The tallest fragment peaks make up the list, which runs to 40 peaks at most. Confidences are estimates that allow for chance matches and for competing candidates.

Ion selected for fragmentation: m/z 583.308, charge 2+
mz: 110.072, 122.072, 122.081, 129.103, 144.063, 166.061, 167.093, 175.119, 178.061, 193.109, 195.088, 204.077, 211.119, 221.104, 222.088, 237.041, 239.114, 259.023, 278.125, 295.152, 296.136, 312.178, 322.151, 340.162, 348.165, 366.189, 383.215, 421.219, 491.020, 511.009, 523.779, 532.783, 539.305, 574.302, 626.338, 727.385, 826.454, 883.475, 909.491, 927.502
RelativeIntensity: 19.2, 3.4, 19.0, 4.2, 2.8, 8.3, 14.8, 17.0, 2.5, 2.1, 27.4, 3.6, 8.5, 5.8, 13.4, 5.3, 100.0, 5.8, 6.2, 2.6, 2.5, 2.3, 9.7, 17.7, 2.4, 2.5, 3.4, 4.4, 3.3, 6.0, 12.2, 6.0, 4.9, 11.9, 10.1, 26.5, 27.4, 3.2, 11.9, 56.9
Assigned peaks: 175.119 = y1, 312.178 = y2, 383.215 = y3, 539.305 = y5, 626.338 = y6, 727.385 = y7, 826.454 = y8, 927.502 = y9, 532.783 = y10(2+), 239.114 = b2, 340.162 = b3, 295.152 = y2-NH3, 366.189 = y3-NH3, 909.491 = y9-H2O, 523.779 = y10-H2O(2+), 221.104 = b2-H2O, 322.151 = b3-H2O, 421.219 = b4-H2O, 211.119 = a2, 574.302 = p-H2O(2+), 110.072 = H immonium
Proposed peptide: THTVTSGVAHR [near certain, 99%]
Modifications: none
Molecular formula: C48H80N18O16
Share of listed intensity explained: 73%
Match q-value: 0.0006

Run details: Organism: Macrostomum lignano. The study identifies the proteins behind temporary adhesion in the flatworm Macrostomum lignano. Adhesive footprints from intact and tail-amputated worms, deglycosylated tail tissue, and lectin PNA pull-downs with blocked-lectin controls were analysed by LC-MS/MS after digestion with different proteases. Sample conditions: strain: DV1. The protease here was trypsin. Data were collected with HCD fragmentation on Q Exactive.